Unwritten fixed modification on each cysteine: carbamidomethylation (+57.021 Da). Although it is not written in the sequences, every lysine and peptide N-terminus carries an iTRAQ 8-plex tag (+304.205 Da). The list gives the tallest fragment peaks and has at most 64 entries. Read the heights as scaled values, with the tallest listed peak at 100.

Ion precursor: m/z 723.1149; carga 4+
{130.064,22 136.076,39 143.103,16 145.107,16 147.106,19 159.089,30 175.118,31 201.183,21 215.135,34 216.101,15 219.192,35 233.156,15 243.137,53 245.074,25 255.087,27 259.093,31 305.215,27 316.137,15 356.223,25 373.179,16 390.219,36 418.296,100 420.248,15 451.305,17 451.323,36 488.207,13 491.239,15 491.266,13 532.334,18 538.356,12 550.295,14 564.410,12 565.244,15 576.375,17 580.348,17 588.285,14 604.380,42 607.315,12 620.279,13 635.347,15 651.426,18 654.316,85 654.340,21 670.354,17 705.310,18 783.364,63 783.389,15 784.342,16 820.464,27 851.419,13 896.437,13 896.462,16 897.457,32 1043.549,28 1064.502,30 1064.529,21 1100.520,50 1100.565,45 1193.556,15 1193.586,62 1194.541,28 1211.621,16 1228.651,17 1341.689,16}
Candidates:
* LWTDEDEIELLQGFLEYTSQR	very high
Modified residues: only the fixed ones
Calculated mass: 2888.4387 Da
Precursor neutral mass: 2888.430 Da
What each peak is:
175.118  y1
491.266  y4
654.316  y5
783.364  y6
896.437  y7
1100.520  y9
1341.689  y11
418.296  b1
604.380  b2
820.464  b4
1064.529  b6
1193.556  b7
373.179  y3-NH3
783.389  y13-H2O²⁺
576.375  a2
136.076  Imm-Y
159.089  Imm-W
305.215  tag ion

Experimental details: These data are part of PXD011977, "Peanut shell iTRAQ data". Derived from Arachis hypogaea. Sample details: run type: fraction series; material: shell; extract: high-pH reversed-phase peptide fraction; itraq channels: mixed treatment conditions. Digestion was done with trypsin. Acquisition instrument: TripleTOF 5600.